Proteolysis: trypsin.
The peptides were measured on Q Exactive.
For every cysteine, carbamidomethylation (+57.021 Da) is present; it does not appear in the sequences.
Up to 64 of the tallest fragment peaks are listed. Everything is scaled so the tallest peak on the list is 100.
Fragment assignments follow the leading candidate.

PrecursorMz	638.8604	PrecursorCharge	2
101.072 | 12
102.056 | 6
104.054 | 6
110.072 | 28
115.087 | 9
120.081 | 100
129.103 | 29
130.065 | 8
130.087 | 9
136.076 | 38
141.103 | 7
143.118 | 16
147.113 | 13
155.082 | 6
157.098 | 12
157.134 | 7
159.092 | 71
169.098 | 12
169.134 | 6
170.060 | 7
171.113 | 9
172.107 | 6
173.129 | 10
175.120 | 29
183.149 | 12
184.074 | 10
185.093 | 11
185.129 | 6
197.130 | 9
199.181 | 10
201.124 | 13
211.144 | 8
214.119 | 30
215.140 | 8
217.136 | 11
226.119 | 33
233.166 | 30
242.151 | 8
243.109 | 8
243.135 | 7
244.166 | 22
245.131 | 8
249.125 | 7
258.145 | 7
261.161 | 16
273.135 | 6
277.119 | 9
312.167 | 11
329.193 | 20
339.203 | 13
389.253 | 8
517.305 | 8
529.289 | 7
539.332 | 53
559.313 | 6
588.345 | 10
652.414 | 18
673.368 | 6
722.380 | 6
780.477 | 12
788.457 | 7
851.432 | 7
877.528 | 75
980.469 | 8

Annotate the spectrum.
  175.120 y1
  329.193 y3
  539.332 y5
  652.414 y6
  780.477 y7
  877.528 y8
  214.119 b2
  312.167 y3-17
  339.203 internal-PQL
  101.072 imm Q
  159.092 imm W

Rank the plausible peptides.
VNWPQLPLPGR (99%)

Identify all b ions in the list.
b2.

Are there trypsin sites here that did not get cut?
The peptide contains none.

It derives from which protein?
DUF1750-domain-containing protein (NCU03101, Q7SFZ3), residues 198 to 208.

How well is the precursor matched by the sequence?
Calc. m/z 638.8617, error -2.0 ppm.